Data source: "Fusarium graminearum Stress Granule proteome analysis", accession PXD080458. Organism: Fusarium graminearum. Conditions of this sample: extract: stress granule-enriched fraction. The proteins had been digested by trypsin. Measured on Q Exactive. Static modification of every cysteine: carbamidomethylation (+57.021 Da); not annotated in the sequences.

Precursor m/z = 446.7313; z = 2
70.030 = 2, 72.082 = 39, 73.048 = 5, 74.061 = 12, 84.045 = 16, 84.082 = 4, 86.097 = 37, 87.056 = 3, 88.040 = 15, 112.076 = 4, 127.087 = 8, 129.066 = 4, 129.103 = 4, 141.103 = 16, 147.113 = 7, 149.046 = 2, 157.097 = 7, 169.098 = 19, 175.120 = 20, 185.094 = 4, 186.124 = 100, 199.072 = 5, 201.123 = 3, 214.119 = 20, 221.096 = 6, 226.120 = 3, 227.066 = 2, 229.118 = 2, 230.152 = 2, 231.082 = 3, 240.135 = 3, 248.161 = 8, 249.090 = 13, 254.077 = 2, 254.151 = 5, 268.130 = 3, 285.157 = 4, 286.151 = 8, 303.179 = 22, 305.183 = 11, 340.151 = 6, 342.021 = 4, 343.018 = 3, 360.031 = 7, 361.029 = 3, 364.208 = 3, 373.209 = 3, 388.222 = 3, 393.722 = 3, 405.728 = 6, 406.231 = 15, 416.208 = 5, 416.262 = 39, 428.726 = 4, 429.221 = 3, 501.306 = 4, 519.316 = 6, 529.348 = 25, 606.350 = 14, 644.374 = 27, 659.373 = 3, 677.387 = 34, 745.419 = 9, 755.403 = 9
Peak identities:
| m/z | ion |
|---|---|
| 74.06 | Imm-T |
| 84.05 | Imm-Q-NH3 |
| 86.10 | Imm-L/I |
| 88.04 | Imm-D |
| 175.12 | y1+ |
| 185.09 | b2-CH4SO+ |
| 221.10 | a2+ |
| 231.08 | b2-H2O+ |
| 249.09 | b2+ |
| 286.15 | y2-NH3+ |
| 303.18 | y2+ |
| 364.21 | y6-H2O++ |
| 373.21 | y6++ |
| 416.26 | y3+ |
| 529.35 | y4+ |
| 644.37 | y5+ |
| 745.42 | y6+ |
Assignment: M[Oxidation]TDIIQR (prob. 0.99)
Monoisotopic mass: 891.4484 Da | Cleavages seen: 6 of 6 | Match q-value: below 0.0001 | Source protein: Small ribosomal subunit protein eS1 (RPS1, A0A2H3HJP7) | Location: 168-174 | Taxon: Gibberella zeae | Residues the ladder does not order: none
Probably mixed in: NVASLTGTK (2+, m/z 445.75): y1+ 147.11, b2+ 214.12, y2+ 248.16, b3+ 285.16, y3+ 305.18, y4+ 406.23, y5+ 519.32, y6+ 606.35, y7+ 677.39